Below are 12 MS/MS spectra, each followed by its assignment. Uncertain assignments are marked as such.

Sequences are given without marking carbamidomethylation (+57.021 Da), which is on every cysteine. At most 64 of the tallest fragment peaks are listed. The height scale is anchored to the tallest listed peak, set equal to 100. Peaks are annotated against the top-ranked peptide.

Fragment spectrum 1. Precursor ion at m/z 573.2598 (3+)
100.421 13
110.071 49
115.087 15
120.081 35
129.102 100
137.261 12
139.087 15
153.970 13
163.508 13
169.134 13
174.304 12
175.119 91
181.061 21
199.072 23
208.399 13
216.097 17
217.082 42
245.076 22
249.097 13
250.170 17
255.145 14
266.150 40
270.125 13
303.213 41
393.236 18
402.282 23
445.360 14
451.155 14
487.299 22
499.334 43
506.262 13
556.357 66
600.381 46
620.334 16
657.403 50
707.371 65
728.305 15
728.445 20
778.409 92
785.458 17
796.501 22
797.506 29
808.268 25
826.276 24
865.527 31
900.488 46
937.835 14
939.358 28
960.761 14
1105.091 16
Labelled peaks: no assignments
Possible sequences: no reliable match

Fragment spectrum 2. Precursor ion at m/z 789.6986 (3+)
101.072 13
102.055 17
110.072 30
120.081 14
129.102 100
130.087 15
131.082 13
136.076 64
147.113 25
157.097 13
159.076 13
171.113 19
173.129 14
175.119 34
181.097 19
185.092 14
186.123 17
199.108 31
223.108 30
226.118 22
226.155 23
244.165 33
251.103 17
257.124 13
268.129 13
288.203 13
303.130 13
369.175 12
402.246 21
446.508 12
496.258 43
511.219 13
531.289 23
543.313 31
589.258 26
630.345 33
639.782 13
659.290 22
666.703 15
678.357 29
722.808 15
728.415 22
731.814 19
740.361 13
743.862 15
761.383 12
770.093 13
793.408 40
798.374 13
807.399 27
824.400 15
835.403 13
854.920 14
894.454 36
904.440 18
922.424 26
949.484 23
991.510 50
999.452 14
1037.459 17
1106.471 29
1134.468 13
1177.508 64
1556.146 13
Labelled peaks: no assignments
Possible sequences: none found

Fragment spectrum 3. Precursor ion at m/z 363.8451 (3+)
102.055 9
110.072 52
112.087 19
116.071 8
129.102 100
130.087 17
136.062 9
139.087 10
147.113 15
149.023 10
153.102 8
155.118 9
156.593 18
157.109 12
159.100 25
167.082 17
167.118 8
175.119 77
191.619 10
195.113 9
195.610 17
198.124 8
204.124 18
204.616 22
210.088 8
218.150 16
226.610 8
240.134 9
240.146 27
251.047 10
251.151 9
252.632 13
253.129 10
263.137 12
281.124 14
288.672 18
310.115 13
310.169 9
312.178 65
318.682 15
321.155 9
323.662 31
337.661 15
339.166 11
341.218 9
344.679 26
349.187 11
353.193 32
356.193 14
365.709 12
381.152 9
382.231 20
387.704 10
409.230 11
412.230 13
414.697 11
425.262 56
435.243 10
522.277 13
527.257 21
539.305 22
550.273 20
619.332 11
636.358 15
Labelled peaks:
175.119	y1 +R
312.178	y2 +H
156.593	y2++
425.262	y3 +L
539.305	y4 +N
636.358	y5 +P
318.682	y5++
157.109	y1-H2O
522.277	y4-NH3
619.332	y5-NH3
310.169	y5-NH3++
353.193	y6-H3PO4++
356.193	b4-H3PO4
110.072	immonium H
112.087	immonium R-NH3
Possible sequences:
  KASS[+79.9663]PNLHR 90%
  KAS[+79.9663]SPNLHR 10%
Positional isomers that this scan does not fully resolve.
Theoretical neutral mass: 1088.5128 Da; Residues the ladder does not order: K1-S4

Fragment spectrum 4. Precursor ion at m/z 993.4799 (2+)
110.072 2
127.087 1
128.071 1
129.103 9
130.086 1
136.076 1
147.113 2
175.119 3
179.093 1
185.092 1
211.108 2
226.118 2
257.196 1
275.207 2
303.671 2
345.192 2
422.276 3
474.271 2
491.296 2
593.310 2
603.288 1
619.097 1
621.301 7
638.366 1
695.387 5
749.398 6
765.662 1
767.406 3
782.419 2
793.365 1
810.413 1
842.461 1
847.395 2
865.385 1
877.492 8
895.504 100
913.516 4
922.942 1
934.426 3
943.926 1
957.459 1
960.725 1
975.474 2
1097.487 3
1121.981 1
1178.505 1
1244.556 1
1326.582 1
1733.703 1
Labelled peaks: no assignments
Possible sequences: no reliable match

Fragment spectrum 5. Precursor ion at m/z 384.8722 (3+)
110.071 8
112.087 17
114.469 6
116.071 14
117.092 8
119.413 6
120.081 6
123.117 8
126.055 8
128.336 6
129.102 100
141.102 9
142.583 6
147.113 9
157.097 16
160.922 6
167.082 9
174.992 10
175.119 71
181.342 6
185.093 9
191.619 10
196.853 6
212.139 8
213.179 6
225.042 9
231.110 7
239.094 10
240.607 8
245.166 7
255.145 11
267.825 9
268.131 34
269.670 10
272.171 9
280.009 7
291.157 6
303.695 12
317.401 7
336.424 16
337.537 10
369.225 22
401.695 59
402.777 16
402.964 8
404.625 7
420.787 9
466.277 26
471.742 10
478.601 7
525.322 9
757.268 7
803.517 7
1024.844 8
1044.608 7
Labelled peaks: no assignments
Possible sequences: no peptide assigned

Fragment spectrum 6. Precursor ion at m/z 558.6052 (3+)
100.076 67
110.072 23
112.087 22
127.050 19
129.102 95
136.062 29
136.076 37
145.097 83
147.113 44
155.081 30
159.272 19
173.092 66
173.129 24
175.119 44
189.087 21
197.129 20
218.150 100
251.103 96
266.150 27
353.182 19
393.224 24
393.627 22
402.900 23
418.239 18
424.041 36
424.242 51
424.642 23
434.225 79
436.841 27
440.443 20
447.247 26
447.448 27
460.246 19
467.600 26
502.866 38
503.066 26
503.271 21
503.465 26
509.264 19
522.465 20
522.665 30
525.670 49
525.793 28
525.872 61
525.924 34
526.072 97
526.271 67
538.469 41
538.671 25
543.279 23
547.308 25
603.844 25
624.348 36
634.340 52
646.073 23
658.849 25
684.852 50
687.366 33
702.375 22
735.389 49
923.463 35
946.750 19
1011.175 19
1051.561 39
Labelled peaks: no assignments
Possible sequences: no confident match

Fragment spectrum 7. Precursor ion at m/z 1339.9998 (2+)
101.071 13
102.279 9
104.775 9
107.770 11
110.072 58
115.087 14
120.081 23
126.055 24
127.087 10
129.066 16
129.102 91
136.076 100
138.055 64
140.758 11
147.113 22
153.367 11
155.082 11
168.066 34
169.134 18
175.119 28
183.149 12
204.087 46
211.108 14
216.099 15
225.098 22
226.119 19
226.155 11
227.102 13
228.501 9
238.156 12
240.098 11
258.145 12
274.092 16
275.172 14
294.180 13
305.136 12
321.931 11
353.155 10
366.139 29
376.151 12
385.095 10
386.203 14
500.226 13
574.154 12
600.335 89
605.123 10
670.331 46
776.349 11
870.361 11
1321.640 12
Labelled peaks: no assignments
Possible sequences: not identified

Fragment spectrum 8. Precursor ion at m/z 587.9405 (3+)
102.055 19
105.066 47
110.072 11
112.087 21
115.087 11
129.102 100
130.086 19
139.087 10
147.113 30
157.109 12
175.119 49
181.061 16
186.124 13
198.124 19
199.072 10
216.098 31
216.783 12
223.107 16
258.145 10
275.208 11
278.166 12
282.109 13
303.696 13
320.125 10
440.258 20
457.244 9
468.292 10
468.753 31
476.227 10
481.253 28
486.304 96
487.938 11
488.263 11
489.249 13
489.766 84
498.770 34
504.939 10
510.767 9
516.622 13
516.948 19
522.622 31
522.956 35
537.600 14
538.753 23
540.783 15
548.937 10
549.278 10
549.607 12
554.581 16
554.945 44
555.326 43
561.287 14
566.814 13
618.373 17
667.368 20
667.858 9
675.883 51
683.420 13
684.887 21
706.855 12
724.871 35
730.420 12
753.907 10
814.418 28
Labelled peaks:
175.119	y1 +R
486.304	y4 +PTL
538.753	y8++
216.098	b2 +SQ
814.418	b7
157.109	y1-H2O
186.124	y3-H2O++
468.292	y4-H2O
555.326	y5-H3PO4
278.166	y5-H3PO4++
683.420	y6-H3PO4
724.871	y12-H3PO4++
199.072	b2-NH3
112.087	immonium R-NH3
Possible sequences:
  SQDQARKS[+79.9663]KS[+79.9663]PTLR 98%
Theoretical neutral mass: 1760.7972 Da; Residues the ladder does not order: S1-Q2, D3-R6, S8-S10, P11-L13

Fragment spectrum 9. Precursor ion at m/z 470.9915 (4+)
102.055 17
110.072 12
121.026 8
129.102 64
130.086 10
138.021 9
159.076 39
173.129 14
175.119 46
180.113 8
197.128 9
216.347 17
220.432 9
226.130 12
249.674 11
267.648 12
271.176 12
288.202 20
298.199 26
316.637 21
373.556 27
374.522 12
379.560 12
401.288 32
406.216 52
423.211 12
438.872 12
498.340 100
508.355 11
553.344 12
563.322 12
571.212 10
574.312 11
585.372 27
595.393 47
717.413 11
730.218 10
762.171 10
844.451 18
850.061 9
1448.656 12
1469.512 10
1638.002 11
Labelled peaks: no assignments
Possible sequences: no peptide assigned

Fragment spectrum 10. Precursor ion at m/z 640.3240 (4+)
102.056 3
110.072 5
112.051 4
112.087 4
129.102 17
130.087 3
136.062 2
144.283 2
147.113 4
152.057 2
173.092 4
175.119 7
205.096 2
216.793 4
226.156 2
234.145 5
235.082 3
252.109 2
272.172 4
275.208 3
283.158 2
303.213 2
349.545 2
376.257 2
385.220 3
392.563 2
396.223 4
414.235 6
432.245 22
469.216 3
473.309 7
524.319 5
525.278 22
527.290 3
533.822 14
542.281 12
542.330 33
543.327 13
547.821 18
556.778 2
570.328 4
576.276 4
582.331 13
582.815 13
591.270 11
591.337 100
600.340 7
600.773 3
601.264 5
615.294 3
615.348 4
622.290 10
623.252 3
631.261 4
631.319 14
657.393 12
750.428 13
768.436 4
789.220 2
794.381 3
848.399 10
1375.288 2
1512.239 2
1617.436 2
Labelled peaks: no assignments
Possible sequences: no peptide assigned

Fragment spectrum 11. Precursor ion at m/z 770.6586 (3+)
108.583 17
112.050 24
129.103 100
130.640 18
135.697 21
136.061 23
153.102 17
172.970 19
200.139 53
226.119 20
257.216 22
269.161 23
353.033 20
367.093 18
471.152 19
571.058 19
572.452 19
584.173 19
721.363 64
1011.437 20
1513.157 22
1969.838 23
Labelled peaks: no assignments
Possible sequences: none found

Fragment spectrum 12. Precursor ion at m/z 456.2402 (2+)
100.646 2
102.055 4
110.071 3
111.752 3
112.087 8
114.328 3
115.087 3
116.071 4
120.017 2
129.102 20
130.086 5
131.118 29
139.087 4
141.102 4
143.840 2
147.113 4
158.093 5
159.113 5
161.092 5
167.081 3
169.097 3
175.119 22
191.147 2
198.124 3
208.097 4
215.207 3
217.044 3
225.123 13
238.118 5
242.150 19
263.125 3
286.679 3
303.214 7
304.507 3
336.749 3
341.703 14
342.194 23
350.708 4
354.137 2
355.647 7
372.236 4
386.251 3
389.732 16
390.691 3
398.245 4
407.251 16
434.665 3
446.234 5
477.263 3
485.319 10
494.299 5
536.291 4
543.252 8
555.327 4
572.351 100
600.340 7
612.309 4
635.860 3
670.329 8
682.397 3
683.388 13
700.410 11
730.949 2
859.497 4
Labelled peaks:
175.119	y1 +R
303.214	y2 +K
670.329	y5 +S[+79.9663]LS
242.150	b2 +LQ
158.093	y1-NH3
372.236	y3-H2O
485.319	y4-H2O
572.351	y5-H3PO4
286.679	y5-H3PO4++
700.410	y6-H3PO4
350.708	y6-H3PO4++
390.691	y6-H2O++
225.123	b2-NH3
407.251	precursor-H3PO4++
112.087	immonium R-NH3
Possible sequences:
  LQS[+79.9663]LSKR 85%
  anything else 15%
Theoretical neutral mass: 910.4637 Da; Residues the ladder does not order: L1-Q2, S3-S5

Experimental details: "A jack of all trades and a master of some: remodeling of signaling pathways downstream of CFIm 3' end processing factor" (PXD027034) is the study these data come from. The sample was obtained from Homo sapiens. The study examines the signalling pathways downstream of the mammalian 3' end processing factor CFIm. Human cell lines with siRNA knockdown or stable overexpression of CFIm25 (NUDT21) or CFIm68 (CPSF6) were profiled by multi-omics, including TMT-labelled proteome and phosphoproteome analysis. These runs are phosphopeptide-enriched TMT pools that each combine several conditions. What were the spectra measured on? Q Exactive HF.